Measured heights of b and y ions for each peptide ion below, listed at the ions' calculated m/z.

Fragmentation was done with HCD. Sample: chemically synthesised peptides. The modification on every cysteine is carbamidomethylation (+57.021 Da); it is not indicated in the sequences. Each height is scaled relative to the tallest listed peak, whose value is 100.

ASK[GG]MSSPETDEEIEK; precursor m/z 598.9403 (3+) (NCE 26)
147.113 5 y1
159.076 7 b2
276.155 4 y2
353.663 1 b6 2+
389.239 3 y3
401.214 6 b3
402.189 2 b7 2+
432.203 9 y7 2+
466.711 3 b8 2+
517.235 1 b9 2+
518.282 4 y4
532.255 6 b4
545.251 100 y9 2+
588.767 8 y10 2+
619.287 7 b5
647.325 11 y5
697.803 1 y12 2+
706.319 29 b6
762.352 25 y6
818.872 17 y13 2+
862.388 8 y14 2+
863.399 50 y7
932.414 6 b8
992.442 15 y8
1089.495 14 y9
1176.527 2 y10
1263.559 3 y11

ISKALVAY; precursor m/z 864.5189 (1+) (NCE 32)
182.081 5 y1
329.218 28 b3
352.187 14 y3
400.255 72 b4
465.271 3 y4
513.340 100 b5
536.308 3 y5
683.445 13 b7

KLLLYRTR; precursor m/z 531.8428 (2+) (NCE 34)
175.119 100 y1
242.186 21 b2
276.167 17 y2
354.711 8 y5 2+
355.270 21 b3
411.253 58 y6 2+
467.795 46 y7 2+
468.354 4 b4
595.331 29 y4
708.415 33 y5
787.519 4 b6
821.499 50 y6
888.567 8 b7
934.583 17 y7

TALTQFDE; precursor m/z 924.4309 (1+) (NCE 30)
148.060 24 y1
173.092 100 b2
263.087 33 y2
286.176 95 b3
387.224 62 b4
410.156 53 y3
515.282 30 b5
538.214 23 y4
639.262 21 y5
662.351 21 b6

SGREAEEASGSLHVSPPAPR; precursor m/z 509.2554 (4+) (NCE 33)
145.061 5 b2
175.119 5 y1
251.124 1 b5 2+
269.161 13 y5 2+
272.172 10 y2
301.162 6 b3
315.646 9 b6 2+
343.209 3 y3
380.167 8 b7 2+
415.686 2 b8 2+
430.204 11 b4
430.741 29 y8 2+
440.262 31 y4
487.283 4 y9 2+
501.242 31 b5
530.799 3 y10 2+
537.314 63 y5
559.309 20 y11 2+
602.825 54 y12 2+
624.346 100 y6
630.284 62 b6
638.344 24 y13 2+
656.300 5 b13 2+
702.865 7 y14 2+
723.415 53 y7
749.350 5 b15 2+
759.327 55 b7
830.364 12 b8
860.474 28 y8
973.558 1 y9

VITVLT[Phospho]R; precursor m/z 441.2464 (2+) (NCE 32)
175.119 31 y1
213.160 63 b2
314.207 11 b3
469.217 7 y3
568.285 14 y4
669.333 100 y5
782.417 11 y6

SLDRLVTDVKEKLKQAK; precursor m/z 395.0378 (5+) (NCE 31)
147.113 29 y1
201.123 14 b2
218.150 13 y2
282.180 6 y7 3+
324.878 3 y8 3+
346.208 14 y3
357.901 100 y9 3+
396.243 4 y10 3+
422.766 30 y7 2+
429.926 8 y11 3+
474.303 19 y4
486.814 100 y8 2+
536.348 35 y9 2+
542.658 4 b14 3+
552.677 4 y14 3+
585.336 43 b5
587.388 22 y5
591.019 15 y15 3+
593.861 30 y10 2+
644.385 27 y11 2+
684.404 9 b6
715.482 20 y6
844.525 29 y7
972.620 6 y8

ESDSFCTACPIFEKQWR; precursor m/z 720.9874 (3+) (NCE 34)
175.119 14 y1
217.082 3 b2
361.198 8 y2
419.141 3 b4
447.235 6 y6 2+
489.257 11 y3
503.777 2 y7 2+
552.303 25 y8 2+
617.352 22 y4
632.319 19 y9 2+
667.837 8 y10 2+
718.361 9 y11 2+
746.394 18 y5
798.377 16 y12 2+
871.911 2 y13 2+
893.463 44 y6
915.427 2 y14 2+
1006.547 10 y7
1103.600 100 y8
1263.630 21 y9
1334.667 12 y10
1435.715 7 y11

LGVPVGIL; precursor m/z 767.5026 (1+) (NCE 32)
171.113 7 b2
245.186 2 y2
270.181 8 b3
302.207 5 y3
367.234 72 b4
401.276 3 y4
466.302 9 b5
498.329 100 y5
523.324 14 b6
597.397 4 y6
636.408 11 b7